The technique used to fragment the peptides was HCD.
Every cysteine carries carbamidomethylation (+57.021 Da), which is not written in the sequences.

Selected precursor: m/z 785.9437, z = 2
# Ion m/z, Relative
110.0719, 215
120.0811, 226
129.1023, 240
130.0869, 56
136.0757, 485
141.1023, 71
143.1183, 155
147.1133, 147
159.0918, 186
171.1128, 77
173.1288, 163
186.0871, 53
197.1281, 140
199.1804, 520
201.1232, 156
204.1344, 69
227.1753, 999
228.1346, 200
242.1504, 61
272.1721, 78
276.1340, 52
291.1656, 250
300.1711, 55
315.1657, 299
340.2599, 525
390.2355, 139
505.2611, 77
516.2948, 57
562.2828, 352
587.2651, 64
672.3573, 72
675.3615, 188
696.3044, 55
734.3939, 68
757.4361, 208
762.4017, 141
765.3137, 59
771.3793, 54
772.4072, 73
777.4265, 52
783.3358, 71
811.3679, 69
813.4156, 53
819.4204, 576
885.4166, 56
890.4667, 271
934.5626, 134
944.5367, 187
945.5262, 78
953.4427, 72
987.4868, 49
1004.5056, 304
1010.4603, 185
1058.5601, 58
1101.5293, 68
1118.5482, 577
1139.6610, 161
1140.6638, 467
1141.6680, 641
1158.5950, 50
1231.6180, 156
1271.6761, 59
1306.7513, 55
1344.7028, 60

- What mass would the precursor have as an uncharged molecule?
  First m/z − 1.00728, then × 2: 1569.873 Da.

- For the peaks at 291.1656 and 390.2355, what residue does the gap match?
  The peaks are 99.0699 apart, matching valine (V) with residue mass 99.0684.

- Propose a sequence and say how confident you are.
  LLLINNAGSLGDVSKG [99%]

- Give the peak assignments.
    227.1753 b2
  1118.5482 y12
  819.4204 y9
  340.2599 b3
  199.1804 a2
  562.2828 y6
  1004.5056 y11
  315.1657 GSLG internal
  890.4667 y10
  291.1656 y3
  228.1346 IN internal
  675.3615 y7
  173.1288 SL-CO internal
  201.1232 SL internal
  1231.6180 y13
  143.1183 LG-CO internal
  762.4017 y8
  390.2355 y4
  171.1128 LG internal
  505.2611 y5
  204.1344 y2
  1101.5293 y12-NH3
  1344.7028 y14
  186.0871 NA internal
  777.4265 p-NH3^2
  987.4868 y11-NH3

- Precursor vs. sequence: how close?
  theoretical_mz=785.9436; error=+0.1 ppm.

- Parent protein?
  Sepiapterin reductase (SPR, P35270), residues 95 to 110.

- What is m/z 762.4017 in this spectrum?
  m/z 762.4017, ion y8, the last 8 residues (SLGDVSKG), charge 1+.